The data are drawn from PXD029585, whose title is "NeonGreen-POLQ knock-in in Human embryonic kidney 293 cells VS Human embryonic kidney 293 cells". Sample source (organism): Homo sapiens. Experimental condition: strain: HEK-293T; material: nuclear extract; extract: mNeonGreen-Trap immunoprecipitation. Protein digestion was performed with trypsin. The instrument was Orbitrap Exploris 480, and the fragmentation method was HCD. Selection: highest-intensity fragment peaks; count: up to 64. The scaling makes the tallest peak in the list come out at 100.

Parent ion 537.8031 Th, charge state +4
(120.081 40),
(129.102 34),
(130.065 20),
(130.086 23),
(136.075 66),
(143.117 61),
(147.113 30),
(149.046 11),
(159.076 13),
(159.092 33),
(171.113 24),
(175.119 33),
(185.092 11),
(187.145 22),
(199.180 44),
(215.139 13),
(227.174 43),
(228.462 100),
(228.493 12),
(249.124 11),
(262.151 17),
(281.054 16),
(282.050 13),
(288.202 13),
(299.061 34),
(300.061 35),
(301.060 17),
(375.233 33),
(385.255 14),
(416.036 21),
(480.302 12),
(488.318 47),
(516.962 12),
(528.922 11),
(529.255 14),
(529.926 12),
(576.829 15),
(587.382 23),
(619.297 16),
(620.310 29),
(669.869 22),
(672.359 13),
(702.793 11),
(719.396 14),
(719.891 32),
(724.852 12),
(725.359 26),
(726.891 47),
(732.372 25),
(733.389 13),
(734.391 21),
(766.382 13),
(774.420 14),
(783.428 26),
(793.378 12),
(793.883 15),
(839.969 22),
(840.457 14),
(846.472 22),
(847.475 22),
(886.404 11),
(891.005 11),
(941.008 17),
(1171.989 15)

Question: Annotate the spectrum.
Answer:
y1 175.119
y2 288.202
y3 385.255
y9++ 576.829
y11++ 669.869
y12++ 726.891
y13++ 783.428
y14++ 839.969
y16++ 941.008
b2 171.113
y13-H2O++ 774.420
a2 143.117
immonium Y 136.075

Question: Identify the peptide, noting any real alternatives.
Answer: LGPTTLLNGELRPYHTPLR
Confidence: very strong

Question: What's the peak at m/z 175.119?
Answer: The annotation at m/z 175.119 is y1, which stands for the last residue (R), charge 1+.

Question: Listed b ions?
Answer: b2.

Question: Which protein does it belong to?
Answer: Uncharacterized protein KIAA1671 (KIAA1671, Q9BY89), residues 684 to 702.